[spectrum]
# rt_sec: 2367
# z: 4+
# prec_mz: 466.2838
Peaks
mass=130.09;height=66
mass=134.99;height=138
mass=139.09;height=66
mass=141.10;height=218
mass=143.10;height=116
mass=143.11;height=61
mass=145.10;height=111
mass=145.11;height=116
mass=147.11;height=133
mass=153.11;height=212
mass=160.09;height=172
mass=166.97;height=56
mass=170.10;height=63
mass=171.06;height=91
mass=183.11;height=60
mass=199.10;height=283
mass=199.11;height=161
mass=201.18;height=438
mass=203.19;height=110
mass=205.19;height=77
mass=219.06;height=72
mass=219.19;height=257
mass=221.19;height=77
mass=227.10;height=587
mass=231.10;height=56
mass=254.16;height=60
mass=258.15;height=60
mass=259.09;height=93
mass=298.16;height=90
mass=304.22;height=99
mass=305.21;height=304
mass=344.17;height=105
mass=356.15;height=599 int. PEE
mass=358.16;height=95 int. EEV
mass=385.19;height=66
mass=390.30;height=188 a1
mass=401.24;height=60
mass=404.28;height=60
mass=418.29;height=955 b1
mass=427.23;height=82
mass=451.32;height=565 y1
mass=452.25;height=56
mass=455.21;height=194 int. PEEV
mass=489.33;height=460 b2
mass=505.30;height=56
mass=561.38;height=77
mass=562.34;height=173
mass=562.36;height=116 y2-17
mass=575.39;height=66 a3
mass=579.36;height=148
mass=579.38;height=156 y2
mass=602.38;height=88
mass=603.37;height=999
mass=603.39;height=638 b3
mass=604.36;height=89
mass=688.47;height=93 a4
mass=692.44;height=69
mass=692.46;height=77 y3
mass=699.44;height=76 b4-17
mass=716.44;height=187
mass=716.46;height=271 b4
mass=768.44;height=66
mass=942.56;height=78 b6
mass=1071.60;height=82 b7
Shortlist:
1. [iTRAQ8plex]-LANLPEEVIQK[iTRAQ8plex] 99%
Mods: an iTRAQ 8-plex tag on the N-terminus and an iTRAQ 8-plex tag on K11
Error: -3.9 ppm
Bond coverage: 9 of 10
Protein: DNA mismatch repair protein Msh6 (Msh6, P54276)

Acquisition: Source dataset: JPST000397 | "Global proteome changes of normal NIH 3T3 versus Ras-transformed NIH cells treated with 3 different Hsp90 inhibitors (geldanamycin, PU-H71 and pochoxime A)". The origin of the sample is Mus musculus. Digestion: trypsin. Instrument = TripleTOF 5600.